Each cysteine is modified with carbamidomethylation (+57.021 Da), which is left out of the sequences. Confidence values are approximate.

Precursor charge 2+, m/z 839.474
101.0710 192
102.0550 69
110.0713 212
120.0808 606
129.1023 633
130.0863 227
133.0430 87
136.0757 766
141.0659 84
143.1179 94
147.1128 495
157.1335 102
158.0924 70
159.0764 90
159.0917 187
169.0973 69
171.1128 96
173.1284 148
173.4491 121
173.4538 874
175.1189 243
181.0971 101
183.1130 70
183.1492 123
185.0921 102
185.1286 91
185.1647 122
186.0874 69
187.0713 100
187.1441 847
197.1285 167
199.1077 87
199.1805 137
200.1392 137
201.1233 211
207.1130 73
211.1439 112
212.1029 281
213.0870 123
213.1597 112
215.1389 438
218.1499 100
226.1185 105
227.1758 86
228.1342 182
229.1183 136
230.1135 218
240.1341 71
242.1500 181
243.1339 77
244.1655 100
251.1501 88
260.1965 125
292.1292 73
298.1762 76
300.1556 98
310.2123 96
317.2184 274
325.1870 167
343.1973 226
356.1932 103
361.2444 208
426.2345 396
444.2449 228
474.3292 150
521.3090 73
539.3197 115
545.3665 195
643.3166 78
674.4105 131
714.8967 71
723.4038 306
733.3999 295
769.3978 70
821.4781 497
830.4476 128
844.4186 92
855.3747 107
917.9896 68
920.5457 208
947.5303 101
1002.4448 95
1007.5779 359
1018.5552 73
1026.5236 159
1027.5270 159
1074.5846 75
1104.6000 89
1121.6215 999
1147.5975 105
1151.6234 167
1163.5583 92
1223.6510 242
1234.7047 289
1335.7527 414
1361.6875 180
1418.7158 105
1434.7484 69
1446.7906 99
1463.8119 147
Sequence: TLQTINSVFEALTIK
Reliability: 0.99
Competing matches: none found
Chemical formula: C76H128N18O24
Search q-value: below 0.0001
Precursor neutral mass: 1676.933 Da
Stretches of unproven order: T1-L2
Peaks accounted for: y10 (1121.6215) | a2 (187.1441) | y1-H2O (129.1023) | imm(F) (120.0808) | y7 (821.4781) | y1 (147.1128) | b2 (215.1389) | y12 (1335.7527) | b4-H2O (426.2345) | y9 (1007.5779) | y13-H2O++ (723.4038) | y11 (1234.7047) | QT-H2O internal (212.1029) | b4 (444.2449) | y1-NH3 (130.0863) | b3 (343.1973) | QT internal (230.1135) | y3 (361.2444) | y8 (920.5457) | y5 (545.3665) | imm(Q) (101.0710) | IN internal (228.1342) | LQ internal (242.1500) | b2-H2O (197.1285) | b3-H2O (325.1870) | y4 (474.3292) | y13 (1463.8119) | IN-CO internal (200.1392) | y6 (674.4105) | y2 (260.1965) | b5-H2O (539.3197) | AL-CO internal (157.1335) | y13-NH3 (1446.7906) | AL internal (185.1286) | y10-NH3 (1104.6000) | imm(E) (102.0550)

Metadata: The study's record names Sulfurospirillum multivorans and Sulfurospirillum cavolei NBRC 109482. The peptides result from digestion with trypsin. Instrument and fragmentation method: Orbitrap Fusion, HCD.